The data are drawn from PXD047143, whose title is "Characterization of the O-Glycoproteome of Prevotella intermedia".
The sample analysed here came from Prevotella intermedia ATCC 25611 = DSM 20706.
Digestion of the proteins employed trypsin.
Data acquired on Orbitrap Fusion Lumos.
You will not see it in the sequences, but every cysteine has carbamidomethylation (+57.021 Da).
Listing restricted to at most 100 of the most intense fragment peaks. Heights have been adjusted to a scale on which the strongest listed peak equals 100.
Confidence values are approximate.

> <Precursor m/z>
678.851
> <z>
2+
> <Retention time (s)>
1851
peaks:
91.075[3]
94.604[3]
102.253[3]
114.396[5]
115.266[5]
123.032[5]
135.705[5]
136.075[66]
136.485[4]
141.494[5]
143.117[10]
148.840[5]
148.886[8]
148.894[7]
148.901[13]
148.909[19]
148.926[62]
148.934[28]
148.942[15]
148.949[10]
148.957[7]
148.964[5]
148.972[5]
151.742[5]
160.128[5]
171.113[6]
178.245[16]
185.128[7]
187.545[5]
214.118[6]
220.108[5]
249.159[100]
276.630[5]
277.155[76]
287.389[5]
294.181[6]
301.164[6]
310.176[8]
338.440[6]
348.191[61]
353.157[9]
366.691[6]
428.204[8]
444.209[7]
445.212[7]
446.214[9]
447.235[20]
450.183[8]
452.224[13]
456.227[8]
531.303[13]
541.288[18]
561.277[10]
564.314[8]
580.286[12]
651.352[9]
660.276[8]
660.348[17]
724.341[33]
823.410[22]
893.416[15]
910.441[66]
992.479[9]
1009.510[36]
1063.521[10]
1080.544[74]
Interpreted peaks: 310.176: y2 +YK, 447.235: y3 +H, 561.277: y4 +N, 724.341: y5 +Y, 823.410: y6 +V, 910.441: y7 +S, 1009.510: y8 +V, 1080.544: y9 +A, 277.155: b2 +YL, 348.191: b3 +A, 893.416: y7-NH3, 992.479: y8-NH3, 1063.521: y9-NH3, 249.159: a2, 143.117: internal AV-CO, 171.113: internal AV, 185.128: internal LA, 136.075: Y immonium
Best candidate: YLAVSVYNHYK (99%)
Chemical formula: C65H93N15O17
Monoisotopic mass: 1355.6874 Da
Intensity explained: 58%
Bond coverage: 8 of 10
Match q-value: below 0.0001
Source protein: ATP-dependent Clp protease ATP-binding subunit ClpX (clpX, A0A0H5B2X5)
Residues whose order the peaks leave open: Y1-L2, Y10-K11